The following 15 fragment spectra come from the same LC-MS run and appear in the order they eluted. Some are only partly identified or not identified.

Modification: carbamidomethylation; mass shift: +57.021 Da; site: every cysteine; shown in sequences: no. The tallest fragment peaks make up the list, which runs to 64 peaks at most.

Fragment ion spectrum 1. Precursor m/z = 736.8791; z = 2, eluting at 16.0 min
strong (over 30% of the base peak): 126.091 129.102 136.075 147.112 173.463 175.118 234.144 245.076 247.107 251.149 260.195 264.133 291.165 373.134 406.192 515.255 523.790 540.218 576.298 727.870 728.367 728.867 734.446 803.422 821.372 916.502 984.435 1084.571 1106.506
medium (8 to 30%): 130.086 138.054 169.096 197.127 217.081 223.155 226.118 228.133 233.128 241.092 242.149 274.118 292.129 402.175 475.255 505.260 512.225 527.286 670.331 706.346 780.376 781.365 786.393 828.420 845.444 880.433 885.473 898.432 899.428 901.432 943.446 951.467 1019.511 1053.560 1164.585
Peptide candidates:
1. QYQHIQVAVDGSK: high
Modifications: none
Formula: C64H101N19O21
Monoisotopic mass: 1471.7419 Da
Mass error: +1.2 ppm
Measured neutral mass: 1471.744 Da
Order taken from the database: Q1-Y2, Q6-V7
Fragment ions:
147.112 → y1
234.144 → y2
291.165 → y3
406.192 → y4
505.260 → y5
576.298 → y6
803.422 → y8
916.502 → y9
1053.560 → y10
527.286 → y10 2+
292.129 → b2
670.331 → b5
129.102 → y1-H2O
130.086 → y1-NH3
786.393 → y8-NH3
274.118 → b2-H2O
402.175 → b3-H2O
540.218 → b4-NH3
780.376 → b6-H2O
781.365 → b6-NH3
880.433 → b7-NH3
951.467 → b8-NH3
1164.585 → b10-H2O
264.133 → a2
727.870 → precursor-H2O 2+
728.367 → precursor-NH3 2+
136.075 → immonium Y
728.867 → precursor-NH3 2+ isotope

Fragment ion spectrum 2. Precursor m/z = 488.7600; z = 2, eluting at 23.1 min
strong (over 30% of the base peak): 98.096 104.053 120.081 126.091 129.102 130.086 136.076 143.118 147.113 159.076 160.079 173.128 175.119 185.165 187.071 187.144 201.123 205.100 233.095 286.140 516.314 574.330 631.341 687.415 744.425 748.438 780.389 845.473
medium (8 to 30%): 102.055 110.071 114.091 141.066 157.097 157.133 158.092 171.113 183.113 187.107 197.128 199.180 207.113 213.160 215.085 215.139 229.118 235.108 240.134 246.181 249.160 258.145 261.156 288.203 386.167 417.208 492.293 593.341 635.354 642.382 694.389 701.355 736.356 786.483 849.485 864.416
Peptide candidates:
1. MTIDGNVVK: high
Modifications: none
Formula: C41H73N11O14S
Monoisotopic mass: 975.5059 Da
Mass error: -0.5 ppm
Measured neutral mass: 975.505 Da
Order taken from the database: G5-V7
Fragment ions:
147.113 → y1
246.181 → y2
516.314 → y5
631.341 → y6
744.425 → y7
845.473 → y8
233.095 → b2
129.102 → y1-H2O
130.086 → y1-NH3
215.085 → b2-H2O
205.100 → a2
286.140 → internal IDG
386.167 → internal DGNV
104.053 → immonium M

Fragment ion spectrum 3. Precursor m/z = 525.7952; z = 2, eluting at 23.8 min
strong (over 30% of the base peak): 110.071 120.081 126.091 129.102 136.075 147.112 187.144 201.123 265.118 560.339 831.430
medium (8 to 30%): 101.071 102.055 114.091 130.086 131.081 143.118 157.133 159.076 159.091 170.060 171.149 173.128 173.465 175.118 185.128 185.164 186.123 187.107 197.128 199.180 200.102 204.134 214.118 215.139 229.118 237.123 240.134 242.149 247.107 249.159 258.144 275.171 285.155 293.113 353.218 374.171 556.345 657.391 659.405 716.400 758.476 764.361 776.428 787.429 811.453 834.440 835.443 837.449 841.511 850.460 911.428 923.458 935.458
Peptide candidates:
1. EYVVTAIQK: high
Modifications: none
Formula: C48H79N11O15
Monoisotopic mass: 1049.5757 Da
Mass error: +0.1 ppm
Measured neutral mass: 1049.576 Da
Order taken from the database: E1-Y2, T5-I7
Fragment ions:
147.112 → y1
275.171 → y2
560.339 → y5
659.405 → y6
758.476 → y7
293.113 → b2
129.102 → y1-H2O
130.086 → y1-NH3
258.144 → y2-NH3
374.171 → b3-H2O
102.055 → a1
265.118 → a2
101.071 → immonium Q
136.075 → immonium Y

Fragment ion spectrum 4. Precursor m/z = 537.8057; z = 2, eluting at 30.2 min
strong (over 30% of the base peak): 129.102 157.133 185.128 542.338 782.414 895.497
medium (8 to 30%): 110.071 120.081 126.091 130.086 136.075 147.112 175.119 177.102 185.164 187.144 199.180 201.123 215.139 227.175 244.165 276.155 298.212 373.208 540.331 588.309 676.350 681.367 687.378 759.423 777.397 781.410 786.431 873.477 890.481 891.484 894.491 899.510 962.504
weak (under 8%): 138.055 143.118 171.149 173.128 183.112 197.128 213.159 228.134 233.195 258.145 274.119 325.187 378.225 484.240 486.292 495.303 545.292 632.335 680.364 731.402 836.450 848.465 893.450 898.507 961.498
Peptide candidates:
1. ALLTADTIEK: high
Modifications: none
Formula: C47H83N11O17
Monoisotopic mass: 1073.5968 Da
Mass error: +0.0 ppm
Measured neutral mass: 1073.597 Da
Order taken from the database: A1-L2, A5-I8
Fragment ions:
147.112 → y1
276.155 → y2
676.350 → y6
777.397 → y7
890.481 → y8
185.128 → b2
298.212 → b3
129.102 → y1-H2O
130.086 → y1-NH3
258.145 → y2-H2O
157.133 → a2

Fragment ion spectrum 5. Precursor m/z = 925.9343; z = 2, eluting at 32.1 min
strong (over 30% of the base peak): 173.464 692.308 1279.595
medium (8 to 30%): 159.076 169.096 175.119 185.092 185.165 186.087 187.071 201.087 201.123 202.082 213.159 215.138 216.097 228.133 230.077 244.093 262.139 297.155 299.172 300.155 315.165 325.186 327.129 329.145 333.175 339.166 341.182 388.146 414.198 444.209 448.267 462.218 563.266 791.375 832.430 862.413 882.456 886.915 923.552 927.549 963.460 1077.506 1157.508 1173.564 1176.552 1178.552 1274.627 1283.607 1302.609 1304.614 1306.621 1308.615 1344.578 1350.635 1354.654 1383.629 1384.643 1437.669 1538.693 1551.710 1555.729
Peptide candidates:
1. DAINSATTNTAVETAEDK: high
Modifications: none
Formula: C74H123N21O34
Monoisotopic mass: 1849.8541 Da
Mass error: -0.0 ppm
Measured neutral mass: 1849.854 Da
Order taken from the database: D1-A2, A15-E16, D17-K18
Fragment ions:
262.139 → y2
462.218 → y4
563.266 → y5
692.308 → y6
791.375 → y7
862.413 → y8
963.460 → y9
1077.506 → y10
1178.552 → y11
1279.595 → y12
1350.635 → y13
1437.669 → y14
1551.710 → y15
187.071 → b2
300.155 → b3
414.198 → b4
444.209 → y4-H2O
159.076 → a2
297.155 → internal INS-H2O
299.172 → internal AIN
315.165 → internal INS

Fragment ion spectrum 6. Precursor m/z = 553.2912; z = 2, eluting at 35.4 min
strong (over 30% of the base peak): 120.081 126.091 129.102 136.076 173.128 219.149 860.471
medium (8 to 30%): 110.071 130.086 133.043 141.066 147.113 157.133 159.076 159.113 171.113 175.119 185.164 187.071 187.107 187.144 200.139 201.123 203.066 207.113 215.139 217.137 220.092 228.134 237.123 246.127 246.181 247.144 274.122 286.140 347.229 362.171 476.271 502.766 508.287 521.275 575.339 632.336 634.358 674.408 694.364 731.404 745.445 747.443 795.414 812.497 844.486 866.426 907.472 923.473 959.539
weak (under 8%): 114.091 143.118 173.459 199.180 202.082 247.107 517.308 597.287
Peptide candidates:
1. TPCLLTCIK: medium
2. TPCLITCIK: very low
These differ only by I and L, which have the same mass.
Measured neutral mass: 1104.568 Da
Fragment ions, taking the likeliest candidate:
147.113 → y1
521.275 → y4
634.358 → y5
747.443 → y6
907.472 → y7
502.766 → y8 2+
129.102 → y1-H2O
130.086 → y1-NH3
171.113 → a2
133.043 → immonium C(cam)

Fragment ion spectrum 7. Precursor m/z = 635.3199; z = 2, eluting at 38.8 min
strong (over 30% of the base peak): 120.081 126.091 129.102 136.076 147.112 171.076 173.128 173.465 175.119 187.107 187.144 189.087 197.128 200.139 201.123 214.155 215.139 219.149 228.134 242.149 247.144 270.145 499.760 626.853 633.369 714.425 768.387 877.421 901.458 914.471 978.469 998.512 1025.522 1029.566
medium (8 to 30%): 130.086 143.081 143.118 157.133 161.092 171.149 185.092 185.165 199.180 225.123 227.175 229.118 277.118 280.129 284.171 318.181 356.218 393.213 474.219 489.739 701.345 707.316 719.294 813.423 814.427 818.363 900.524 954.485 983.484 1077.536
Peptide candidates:
1. DGVPSIINPDDK: fairly high
Modifications: none
Formula: C54H88N14O21
Monoisotopic mass: 1268.6248 Da
Mass error: +0.3 ppm
Measured neutral mass: 1268.625 Da
Order taken from the database: D1-V3, I7-N8, P9-D11
Fragment ions:
147.112 → y1
474.219 → y4
701.345 → y6
814.427 → y7
901.458 → y8
998.512 → y9
499.760 → y9 2+
129.102 → y1-H2O
130.086 → y1-NH3

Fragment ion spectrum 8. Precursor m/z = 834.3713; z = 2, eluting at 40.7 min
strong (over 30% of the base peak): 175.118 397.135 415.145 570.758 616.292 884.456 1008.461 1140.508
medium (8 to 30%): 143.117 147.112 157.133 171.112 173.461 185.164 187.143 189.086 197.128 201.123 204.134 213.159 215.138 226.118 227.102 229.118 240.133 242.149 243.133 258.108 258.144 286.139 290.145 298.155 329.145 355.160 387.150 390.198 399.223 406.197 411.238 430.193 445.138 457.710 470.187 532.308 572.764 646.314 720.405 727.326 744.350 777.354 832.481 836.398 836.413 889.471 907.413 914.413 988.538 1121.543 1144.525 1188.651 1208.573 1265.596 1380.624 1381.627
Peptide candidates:
1. (-17.03)-QSDTLPEHMNLEDR: high
Modifications: cyclisation to pyroglutamate on the N-terminus
Formula: C68H106N20O27S
Monoisotopic mass: 1666.7257 Da
Mass error: +1.4 ppm
Measured neutral mass: 1666.728 Da
Order taken from the database: Q1-T4, P6-E7, N10-E12
Fragment ions:
175.118 → y1
290.145 → y2
646.314 → y5
777.354 → y6
914.413 → y7
457.710 → y7 2+
1140.508 → y9
570.758 → y9 2+
415.145 → b4
397.135 → b4-H2O
387.150 → a4

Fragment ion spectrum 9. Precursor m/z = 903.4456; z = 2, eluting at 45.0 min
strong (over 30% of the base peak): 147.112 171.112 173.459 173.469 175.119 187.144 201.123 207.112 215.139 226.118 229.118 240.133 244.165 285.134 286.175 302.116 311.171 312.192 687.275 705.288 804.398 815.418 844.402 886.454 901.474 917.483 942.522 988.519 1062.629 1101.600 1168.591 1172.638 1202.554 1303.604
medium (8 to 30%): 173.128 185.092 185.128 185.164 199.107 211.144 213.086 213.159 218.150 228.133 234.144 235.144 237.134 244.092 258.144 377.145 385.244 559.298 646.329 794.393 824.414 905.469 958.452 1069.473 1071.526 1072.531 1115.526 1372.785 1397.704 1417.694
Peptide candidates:
1. TGCDSLAIAIGTSHGAFK: high
Modifications: only the fixed ones
Formula: C77H124N22O26S
Monoisotopic mass: 1804.8778 Da
Mass error: -0.6 ppm
Measured neutral mass: 1804.877 Da
Order taken from the database: T1-G2, C3-L6, G11-T12, H14-F17
Fragment ions:
147.112 → y1
559.298 → y5
646.329 → y6
804.398 → y8
917.483 → y9
988.519 → y10
1101.600 → y11
1172.638 → y12
824.414 → y16 2+
705.288 → b7
844.402 → y17-NH3 2+
687.275 → b7-H2O
385.244 → internal SLAI

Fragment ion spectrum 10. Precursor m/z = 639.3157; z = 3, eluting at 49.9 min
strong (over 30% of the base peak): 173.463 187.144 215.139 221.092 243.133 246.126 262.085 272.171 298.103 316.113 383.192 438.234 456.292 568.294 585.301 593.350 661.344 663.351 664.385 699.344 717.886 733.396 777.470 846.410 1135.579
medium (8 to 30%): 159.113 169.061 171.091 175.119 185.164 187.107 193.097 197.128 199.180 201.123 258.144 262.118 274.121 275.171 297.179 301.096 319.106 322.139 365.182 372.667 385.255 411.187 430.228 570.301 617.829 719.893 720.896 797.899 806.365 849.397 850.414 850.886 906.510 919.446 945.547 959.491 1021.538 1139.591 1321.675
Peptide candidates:
1. YGTCISVNDEIAHAIPR: high
Modifications: only the fixed ones
Formula: C82H130N24O27S
Monoisotopic mass: 1914.9258 Da
Mass error: -0.3 ppm
Measured neutral mass: 1914.925 Da
Order taken from the database: Y1-G2
Fragment ions:
175.119 → y1
272.171 → y2
385.255 → y3
456.292 → y4
593.350 → y5
297.179 → y5 2+
664.385 → y6
777.470 → y7
906.510 → y8
1021.538 → y9
1135.579 → y10
568.294 → y10 2+
617.829 → y11 2+
1321.675 → y12
661.344 → y12 2+
717.886 → y13 2+
797.899 → y14 2+
221.092 → b2
322.139 → b3
193.097 → a2
301.096 → internal GTC-H2O
319.106 → internal GTC

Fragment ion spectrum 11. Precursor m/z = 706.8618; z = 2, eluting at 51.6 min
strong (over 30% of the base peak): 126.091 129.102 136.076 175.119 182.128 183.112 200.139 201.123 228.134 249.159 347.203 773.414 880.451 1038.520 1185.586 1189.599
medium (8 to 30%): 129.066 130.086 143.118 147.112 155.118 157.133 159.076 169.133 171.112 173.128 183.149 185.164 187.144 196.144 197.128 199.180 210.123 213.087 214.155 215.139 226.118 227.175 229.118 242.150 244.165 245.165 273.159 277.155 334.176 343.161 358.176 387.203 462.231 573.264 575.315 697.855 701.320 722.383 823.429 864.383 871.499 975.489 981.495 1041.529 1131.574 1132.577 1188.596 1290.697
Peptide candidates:
1. QVFGTGTFLDTAR: high
Modifications: none
Formula: C63H97N17O20
Monoisotopic mass: 1411.7096 Da
Mass error: -0.4 ppm
Measured neutral mass: 1411.709 Da
Order taken from the database: Q1-V2, T11-A12
Fragment ions:
175.119 → y1
347.203 → y3
462.231 → y4
575.315 → y5
722.383 → y6
823.429 → y7
880.451 → y8
981.495 → y9
1038.520 → y10
1185.586 → y11
228.134 → b2
210.123 → b2-H2O
358.176 → b3-NH3
573.264 → b6-NH3
200.139 → a2
697.855 → precursor-H2O 2+

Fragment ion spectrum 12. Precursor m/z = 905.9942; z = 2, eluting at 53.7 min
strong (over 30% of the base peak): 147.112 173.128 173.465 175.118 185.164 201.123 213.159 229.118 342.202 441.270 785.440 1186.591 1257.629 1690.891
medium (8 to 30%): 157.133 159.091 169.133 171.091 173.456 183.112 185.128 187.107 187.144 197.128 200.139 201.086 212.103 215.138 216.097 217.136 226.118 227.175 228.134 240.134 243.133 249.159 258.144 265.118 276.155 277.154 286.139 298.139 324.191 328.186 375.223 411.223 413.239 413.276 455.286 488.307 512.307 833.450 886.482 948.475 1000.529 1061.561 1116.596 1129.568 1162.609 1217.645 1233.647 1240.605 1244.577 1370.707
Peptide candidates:
1. LVEVIAGLNTPDEVVDK: fairly high
Modifications: none
Formula: C80H135N19O28
Monoisotopic mass: 1809.9724 Da
Mass error: +0.8 ppm
Measured neutral mass: 1809.974 Da
Order taken from the database: L1-V2, L8-D16
Fragment ions:
147.112 → y1
1129.568 → y10
1186.591 → y11
1257.629 → y12
1370.707 → y13
213.159 → b2
342.202 → b3
441.270 → b4
1240.605 → y12-NH3
324.191 → b3-H2O
185.164 → a2
413.276 → a4
328.186 → internal VEV
413.239 → internal EVIA

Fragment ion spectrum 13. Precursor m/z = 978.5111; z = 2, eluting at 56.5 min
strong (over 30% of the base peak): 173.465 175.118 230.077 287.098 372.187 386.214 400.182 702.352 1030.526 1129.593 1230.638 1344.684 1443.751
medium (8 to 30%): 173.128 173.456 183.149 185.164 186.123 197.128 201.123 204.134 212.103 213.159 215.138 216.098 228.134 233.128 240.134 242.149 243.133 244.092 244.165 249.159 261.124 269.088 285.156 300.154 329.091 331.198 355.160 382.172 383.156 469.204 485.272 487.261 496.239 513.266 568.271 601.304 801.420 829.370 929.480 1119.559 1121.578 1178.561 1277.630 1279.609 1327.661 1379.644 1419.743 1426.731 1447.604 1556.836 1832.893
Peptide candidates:
1. DNGLIVNTVTQVTNTPNR: high
Modifications: none
Formula: C81H138N26O30
Monoisotopic mass: 1955.0072 Da
Mass error: +0.2 ppm
Measured neutral mass: 1955.008 Da
Order taken from the database: D1-N2, P16-N17
Fragment ions:
175.118 → y1
386.214 → y3
487.261 → y4
601.304 → y5
702.352 → y6
801.420 → y7
929.480 → y8
1030.526 → y9
1129.593 → y10
1230.638 → y11
1344.684 → y12
1443.751 → y13
1556.836 → y14
230.077 → b2
287.098 → b3
400.182 → b4
513.266 → b5
1327.661 → y12-NH3
1426.731 → y13-NH3
269.088 → b3-H2O
382.172 → b4-H2O
383.156 → b4-NH3
496.239 → b5-NH3
372.187 → a4
485.272 → a5
173.128 → internal TV-CO
185.164 → internal IV-CO
201.123 → internal TV
212.103 → internal PN
213.159 → internal IV
216.098 → internal NT
228.134 → internal QV
285.156 → internal NGL

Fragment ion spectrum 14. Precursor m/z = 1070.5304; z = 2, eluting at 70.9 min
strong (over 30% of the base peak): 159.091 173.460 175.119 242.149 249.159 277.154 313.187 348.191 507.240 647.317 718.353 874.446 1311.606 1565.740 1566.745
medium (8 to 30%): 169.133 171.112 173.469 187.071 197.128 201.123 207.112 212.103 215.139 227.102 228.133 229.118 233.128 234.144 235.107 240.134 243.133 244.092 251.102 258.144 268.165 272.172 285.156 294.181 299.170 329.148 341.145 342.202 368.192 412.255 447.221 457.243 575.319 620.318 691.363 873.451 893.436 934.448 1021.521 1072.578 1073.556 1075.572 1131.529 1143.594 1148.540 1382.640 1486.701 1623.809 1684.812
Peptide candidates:
1. LYAINPENGFFGVAPGTNMK: fairly high
Modifications: none
Formula: C98H146N24O28S
Monoisotopic mass: 2139.0459 Da
Mass error: +0.2 ppm
Measured neutral mass: 2139.046 Da
Order taken from the database: L1-Y2, I4-N5, P6-F10, G12-V13, P15-K20
Fragment ions:
647.317 → y6
718.353 → y7
874.446 → y9
1021.521 → y10
1565.740 → y15
277.154 → b2
348.191 → b3
575.319 → b5
249.159 → a2
228.133 → internal GVA
268.165 → internal VAP
299.170 → internal AIN
341.145 → internal NPE
1566.745 → y15 isotope

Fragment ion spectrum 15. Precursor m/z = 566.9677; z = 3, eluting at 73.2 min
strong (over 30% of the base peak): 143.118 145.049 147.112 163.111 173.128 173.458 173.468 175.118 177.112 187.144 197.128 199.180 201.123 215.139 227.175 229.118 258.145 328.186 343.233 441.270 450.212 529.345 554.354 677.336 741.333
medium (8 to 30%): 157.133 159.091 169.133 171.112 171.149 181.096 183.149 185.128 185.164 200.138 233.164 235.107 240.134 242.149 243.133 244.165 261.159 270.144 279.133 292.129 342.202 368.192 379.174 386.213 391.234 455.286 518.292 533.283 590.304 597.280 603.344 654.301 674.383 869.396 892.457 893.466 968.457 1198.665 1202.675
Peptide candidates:
1. LIVDLIYQSGFAGM(+15.99)R: high
Modifications: oxidation on M14
Formula: C77H123N19O22S
Monoisotopic mass: 1697.8811 Da
Mass error: +0.1 ppm
Measured neutral mass: 1697.881 Da
Order taken from the database: V3-D4, I6-Y7, G13-M14
Fragment ions:
175.118 → y1
379.174 → y3
450.212 → y4
597.280 → y5
654.301 → y6
741.333 → y7
869.396 → y8
227.175 → b2
441.270 → b4
554.354 → b5
386.213 → y4-CH4SO
533.283 → y5-CH4SO
590.304 → y6-CH4SO
677.336 → y7-CH4SO
968.457 → y9-CH4SO
199.180 → a2
292.129 → internal SGF
328.186 → internal IVD
342.202 → internal DLI
518.292 → internal LIYQ

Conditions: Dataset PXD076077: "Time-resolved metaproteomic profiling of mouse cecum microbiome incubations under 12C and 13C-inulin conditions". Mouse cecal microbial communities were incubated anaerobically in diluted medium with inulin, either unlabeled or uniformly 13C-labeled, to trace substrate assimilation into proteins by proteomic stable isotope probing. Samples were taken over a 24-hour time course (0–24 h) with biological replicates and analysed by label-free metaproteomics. Cecal microbial cells incubated anaerobically at 37 °C in 10-fold diluted Gifu medium with 4 g/l inulin or U-13C-inulin; proteins trypsin-digested; label-free DDA LC-MS/MS on Orbitrap Fusion. The protein sample was treated with trypsin for digestion. MS/MS on Orbitrap Fusion, fragmentation by HCD.